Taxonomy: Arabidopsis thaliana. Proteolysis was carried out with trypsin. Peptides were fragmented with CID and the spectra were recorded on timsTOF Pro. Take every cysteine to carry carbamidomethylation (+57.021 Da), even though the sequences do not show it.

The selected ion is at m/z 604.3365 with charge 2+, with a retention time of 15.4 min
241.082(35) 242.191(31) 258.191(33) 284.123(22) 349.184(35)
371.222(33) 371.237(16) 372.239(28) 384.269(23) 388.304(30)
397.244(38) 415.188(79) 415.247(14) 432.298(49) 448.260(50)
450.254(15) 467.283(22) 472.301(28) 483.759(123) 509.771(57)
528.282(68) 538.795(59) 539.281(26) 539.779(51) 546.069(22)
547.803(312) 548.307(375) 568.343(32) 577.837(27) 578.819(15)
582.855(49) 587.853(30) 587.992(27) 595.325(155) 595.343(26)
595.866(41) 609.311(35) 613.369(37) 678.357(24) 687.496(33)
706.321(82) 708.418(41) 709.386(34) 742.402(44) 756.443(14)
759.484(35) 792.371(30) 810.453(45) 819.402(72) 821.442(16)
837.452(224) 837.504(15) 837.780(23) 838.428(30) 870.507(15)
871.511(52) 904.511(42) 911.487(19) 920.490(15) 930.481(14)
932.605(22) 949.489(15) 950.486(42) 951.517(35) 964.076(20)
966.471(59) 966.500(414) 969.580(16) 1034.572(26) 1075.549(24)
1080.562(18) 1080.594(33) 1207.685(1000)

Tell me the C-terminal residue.
R, that is, arginine.

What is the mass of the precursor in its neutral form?
Multiplying (m/z − 1.00728) by 2 gives a neutral mass of 1206.658 Da.

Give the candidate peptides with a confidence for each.
LKEEIEKYR - 99%

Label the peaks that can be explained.
1207.685 [parent] | 966.500 [y7] | 548.307 [y8 2+ M+1] | 547.803 [y8 2+] | 837.452 [y6] | 595.325 [y4] | 483.759 [y7 2+] | 538.795 [y8-H2O 2+] | 742.402 [b6] | 708.418 [y5] | 613.369 [b5] | 371.222 [b3] | 242.191 [b2] | 539.281 [y8-NH3 2+] | 595.343 [b5-H2O] | 949.489 [y7-NH3] | 870.507 [b7]

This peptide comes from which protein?
Protein STABILIZED1 (STA1, Q9ZT71), residues 221 to 229; it is shared, with other genes numbering 3.

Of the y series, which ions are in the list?
y4, y5, y6, y7 and y8.

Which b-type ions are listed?
b2, b3, b5, b6 and b7.